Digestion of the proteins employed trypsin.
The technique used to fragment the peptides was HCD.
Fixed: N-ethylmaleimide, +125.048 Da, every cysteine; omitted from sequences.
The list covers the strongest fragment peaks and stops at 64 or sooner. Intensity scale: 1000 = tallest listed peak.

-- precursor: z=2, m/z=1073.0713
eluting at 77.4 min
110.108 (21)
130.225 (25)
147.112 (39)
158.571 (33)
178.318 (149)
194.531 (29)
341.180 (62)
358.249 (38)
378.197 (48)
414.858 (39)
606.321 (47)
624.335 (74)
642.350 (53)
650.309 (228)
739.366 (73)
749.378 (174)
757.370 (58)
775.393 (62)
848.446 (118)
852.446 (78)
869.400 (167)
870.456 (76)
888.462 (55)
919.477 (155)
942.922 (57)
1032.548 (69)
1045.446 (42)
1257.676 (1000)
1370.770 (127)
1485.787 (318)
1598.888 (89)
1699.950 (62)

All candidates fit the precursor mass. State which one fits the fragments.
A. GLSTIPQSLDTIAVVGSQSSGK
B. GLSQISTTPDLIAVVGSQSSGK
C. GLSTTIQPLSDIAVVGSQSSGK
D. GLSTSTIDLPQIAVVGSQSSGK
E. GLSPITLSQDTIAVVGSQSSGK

Option D. A count of matched b and y ions gives 7 for A, 7 for B, 7 for C, 14 for D and 7 for E.

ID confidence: almost certain
Assigned peaks: 147.112: y(1); 341.180: b(4)-H2O; 378.197: y(4); 642.350: b(7)-H2O; 650.309: y(7); 749.378: y(8); 757.370: b(8)-H2O; 775.393: b(8); 848.446: y(9); 870.456: b(9)-H2O; 888.462: b(9); 919.477: y(10); 1032.548: y(11); 1257.676: y(13); 1370.770: y(14); 1485.787: y(15); 1598.888: y(16); 1699.950: y(17)